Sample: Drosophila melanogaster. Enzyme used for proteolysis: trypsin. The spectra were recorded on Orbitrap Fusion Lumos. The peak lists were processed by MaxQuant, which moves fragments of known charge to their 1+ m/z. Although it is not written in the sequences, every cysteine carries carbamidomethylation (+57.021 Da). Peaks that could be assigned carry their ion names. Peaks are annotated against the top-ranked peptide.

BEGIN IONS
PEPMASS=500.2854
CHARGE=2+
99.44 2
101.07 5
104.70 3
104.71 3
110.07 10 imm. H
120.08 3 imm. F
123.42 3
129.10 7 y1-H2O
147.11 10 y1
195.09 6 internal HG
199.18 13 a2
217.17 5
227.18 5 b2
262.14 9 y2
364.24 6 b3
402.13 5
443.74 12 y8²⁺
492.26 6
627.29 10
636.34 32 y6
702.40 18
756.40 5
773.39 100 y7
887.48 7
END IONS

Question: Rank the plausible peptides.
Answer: ILHGLGFDK
Probability correct: 0.98